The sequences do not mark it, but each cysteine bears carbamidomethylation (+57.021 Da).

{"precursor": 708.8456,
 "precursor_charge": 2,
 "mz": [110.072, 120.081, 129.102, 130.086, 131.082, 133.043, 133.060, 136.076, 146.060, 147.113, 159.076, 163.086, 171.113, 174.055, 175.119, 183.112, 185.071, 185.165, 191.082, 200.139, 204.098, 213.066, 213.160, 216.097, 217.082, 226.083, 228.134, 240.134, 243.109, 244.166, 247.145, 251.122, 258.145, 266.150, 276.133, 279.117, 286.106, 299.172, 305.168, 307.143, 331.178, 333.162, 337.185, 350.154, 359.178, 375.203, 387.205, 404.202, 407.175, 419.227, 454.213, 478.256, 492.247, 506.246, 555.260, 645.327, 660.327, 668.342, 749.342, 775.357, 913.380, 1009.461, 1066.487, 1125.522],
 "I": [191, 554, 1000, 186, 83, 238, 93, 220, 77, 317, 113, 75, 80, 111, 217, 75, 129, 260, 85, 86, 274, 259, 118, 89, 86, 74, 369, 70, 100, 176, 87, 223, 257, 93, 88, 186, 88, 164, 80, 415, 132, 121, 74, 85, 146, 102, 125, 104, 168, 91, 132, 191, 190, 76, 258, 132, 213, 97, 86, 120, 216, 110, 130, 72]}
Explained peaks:
147.113 → y1
307.143 → y2
454.213 → y3
555.260 → y4
668.342 → y5
1125.522 → y9
749.342 → b6
129.102 → y1-H2O
130.086 → y1-NH3
375.203 → y6-H2O++
120.081 → imm F
133.043 → imm C(cam)
136.076 → imm Y
Ranked matches:
#1 KYEDNVITFCK - 0.99
PTMs: only the fixed ones | Molecular formula: C63H97N15O20S | Precursor error: +0.8 ppm | Matched intensity: 34% | Cleavages seen: 6 of 10 | Precursor neutral mass: 1415.677 Da

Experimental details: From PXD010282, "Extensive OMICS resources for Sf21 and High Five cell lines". The study covers Spodoptera frugiperda and Trichoplusia ni. Recorded for this sample: strain: Sf21; material: cells; extract: tryptic peptides, high pH reversed-phase prefractionated; method: MaxQuant Andromeda peak list, HCD FTMS. Protease: trypsin. Fragments with a clear isotope pattern were recalculated as singly charged ions.